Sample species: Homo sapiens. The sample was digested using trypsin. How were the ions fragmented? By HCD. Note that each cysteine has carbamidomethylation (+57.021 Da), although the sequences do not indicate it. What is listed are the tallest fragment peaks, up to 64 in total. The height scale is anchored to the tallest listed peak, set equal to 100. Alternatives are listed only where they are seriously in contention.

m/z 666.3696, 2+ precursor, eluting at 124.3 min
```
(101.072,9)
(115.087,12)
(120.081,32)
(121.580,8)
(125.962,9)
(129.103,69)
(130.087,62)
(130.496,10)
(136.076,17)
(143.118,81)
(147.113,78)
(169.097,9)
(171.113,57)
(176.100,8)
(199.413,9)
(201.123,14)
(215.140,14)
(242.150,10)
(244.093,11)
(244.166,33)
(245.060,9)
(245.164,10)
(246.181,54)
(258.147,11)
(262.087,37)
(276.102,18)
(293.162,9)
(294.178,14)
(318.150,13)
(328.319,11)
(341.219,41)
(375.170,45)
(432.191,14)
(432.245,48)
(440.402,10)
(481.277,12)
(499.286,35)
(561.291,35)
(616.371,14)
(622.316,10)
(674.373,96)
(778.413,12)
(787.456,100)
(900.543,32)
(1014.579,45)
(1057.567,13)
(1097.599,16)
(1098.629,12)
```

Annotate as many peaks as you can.
y1 +K 147.113, y2 +V 246.181, y4 +GE 432.245, y5 +E 561.291, y6 +L 674.373, y7 +L 787.456, y8 +L 900.543, y9 +N 1014.579, b2 +AV 171.113, b3 +M[Oxidation] 318.150, b4 +N 432.191, y1-H2O 129.103, y1-NH3 130.087, y9-NH3++ 499.286, b5-CH4SO 481.277, a2 143.118, internal M[Oxidation]N 262.087, internal NLL 341.219, internal M[Oxidation]NL 375.170

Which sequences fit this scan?
AVM[Oxidation]NLLLEGEVK (firm)

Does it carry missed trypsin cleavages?
No.